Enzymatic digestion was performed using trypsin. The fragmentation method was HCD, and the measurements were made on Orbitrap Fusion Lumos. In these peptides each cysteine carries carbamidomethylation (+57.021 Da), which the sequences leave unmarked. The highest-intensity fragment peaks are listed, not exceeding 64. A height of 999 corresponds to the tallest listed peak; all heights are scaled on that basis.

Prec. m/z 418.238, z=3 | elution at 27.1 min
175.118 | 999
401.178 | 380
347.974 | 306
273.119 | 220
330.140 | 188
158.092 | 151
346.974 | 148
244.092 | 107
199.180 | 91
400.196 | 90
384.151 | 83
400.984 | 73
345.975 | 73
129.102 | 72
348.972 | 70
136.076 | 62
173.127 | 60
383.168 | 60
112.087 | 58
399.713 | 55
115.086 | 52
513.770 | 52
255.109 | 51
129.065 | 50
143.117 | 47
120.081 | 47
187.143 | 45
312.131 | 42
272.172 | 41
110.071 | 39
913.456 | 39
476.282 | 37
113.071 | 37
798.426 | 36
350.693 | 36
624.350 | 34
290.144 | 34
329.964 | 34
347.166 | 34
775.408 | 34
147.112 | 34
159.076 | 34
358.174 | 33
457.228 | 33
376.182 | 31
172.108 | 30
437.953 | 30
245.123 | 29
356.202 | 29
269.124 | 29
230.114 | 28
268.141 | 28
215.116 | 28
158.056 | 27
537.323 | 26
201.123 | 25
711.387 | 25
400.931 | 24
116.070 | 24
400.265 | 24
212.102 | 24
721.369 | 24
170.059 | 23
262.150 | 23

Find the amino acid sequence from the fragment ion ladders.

Precursor: m/z 418.238; charge: 3+; neutral mass: 1251.692 Da.

In the y series, reading runs from the C-terminus and begins at water plus a proton (19.018):
y1 175.118: +156.100 = R
y2 272.172: +97.054 = P
y3 400.265: +128.093 = K
y4 537.323: +137.058 = H
y5 624.350: +87.027 = S
y6 711.387: +87.037 = S
y7 798.426: +87.039 = S
y8 913.456: +115.030 = D
The whole peptide (MH+) lies 339.24 above the last y ion, matching a stretch of undetermined residues

What the steps support is [gap 339.24]DSSSHKPR; they leave the rest open.

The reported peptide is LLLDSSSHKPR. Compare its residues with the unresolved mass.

LLL weighs 339.252, for the gap of 339.24.
Whole peptide: calculated 1251.694 Da, measured 1251.692.

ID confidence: 99%
Fragment ions:
110.071  H immonium
112.087  R-NH3 immonium
158.092  y1-NH3+
175.118  y1+
199.180  a2+
272.172  y2+
312.131  int. SSH
356.202  y6++
399.713  y7++
400.265  y3+
457.228  y8++
513.770  y9++
537.323  y4+
624.350  y5+
711.387  y6+
798.426  y7+
913.456  y8+